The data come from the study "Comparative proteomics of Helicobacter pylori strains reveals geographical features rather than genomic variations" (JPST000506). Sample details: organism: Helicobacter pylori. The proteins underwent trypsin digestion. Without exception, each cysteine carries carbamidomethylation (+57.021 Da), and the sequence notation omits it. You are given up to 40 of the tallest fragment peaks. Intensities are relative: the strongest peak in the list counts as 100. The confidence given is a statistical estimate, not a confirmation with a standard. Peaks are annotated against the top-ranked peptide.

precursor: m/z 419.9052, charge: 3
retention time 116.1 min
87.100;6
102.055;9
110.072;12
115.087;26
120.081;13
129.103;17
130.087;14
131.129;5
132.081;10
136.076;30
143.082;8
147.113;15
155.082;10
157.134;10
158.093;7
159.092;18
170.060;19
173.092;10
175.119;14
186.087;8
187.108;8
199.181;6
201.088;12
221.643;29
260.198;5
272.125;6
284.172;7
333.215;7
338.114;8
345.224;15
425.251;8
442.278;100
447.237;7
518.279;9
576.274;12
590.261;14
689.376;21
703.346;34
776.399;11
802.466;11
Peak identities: 175.119 = y1 +R, 345.224 = y3 +GL, 442.278 = y4 +P, 221.643 = y4²⁺, 590.261 = b6, 703.346 = b7 +L, 158.093 = y1-NH3, 425.251 = y4-NH3, 102.055 = immonium E
Candidate peptides:
1. KMGSEGLIPGLR - 0.90
Molecular formula: C54H96N16O16S; Error: +2.1 ppm; Share of listed intensity explained: 39%; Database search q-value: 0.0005; Organism: Helicobacter pylori; Neutral mass: 1256.694 Da; Order not shown by the fragments: K1-G6, G10-L11